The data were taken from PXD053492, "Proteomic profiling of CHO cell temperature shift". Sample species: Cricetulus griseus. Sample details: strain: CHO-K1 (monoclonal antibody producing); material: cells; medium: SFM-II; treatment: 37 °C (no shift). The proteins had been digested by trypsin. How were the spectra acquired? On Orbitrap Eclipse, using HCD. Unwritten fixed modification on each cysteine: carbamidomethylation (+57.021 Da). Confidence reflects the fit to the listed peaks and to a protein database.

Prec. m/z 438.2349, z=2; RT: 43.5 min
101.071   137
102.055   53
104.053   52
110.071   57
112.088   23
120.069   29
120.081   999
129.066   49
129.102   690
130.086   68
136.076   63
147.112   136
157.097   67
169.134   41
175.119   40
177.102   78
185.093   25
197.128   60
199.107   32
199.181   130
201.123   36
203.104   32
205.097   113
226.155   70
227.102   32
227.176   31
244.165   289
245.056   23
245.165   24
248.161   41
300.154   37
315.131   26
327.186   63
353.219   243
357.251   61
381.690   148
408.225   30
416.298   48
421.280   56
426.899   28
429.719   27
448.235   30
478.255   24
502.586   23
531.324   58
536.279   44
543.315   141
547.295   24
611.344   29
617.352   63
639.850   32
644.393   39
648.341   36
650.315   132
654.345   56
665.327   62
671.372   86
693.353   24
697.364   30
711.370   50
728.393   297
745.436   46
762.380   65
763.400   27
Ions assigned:
m/z 101.071: immonium Q
m/z 102.055: immonium E
m/z 120.081: immonium F
m/z 129.102: y1-H2O
m/z 130.086: y1-NH3
m/z 147.112: y1
m/z 177.102: a2
m/z 205.097: b2
m/z 226.155: y2-H2O
m/z 244.165: y2
m/z 300.154: internal GEL
m/z 315.131: internal QGE
m/z 327.186: y6-H2O^2
m/z 357.251: y3
m/z 429.719: p-NH3^2
m/z 543.315: y5
m/z 654.345: y6-NH3
m/z 671.372: y6
m/z 711.370: y7-NH3
m/z 728.393: y7
First choice: FGQGELPK (99%)
Modifications: none; Elemental formula: C40H62N10O12; Precursor mass error: +0.4 ppm; Intensity explained: 61%; Order not shown by the fragments: G4-E5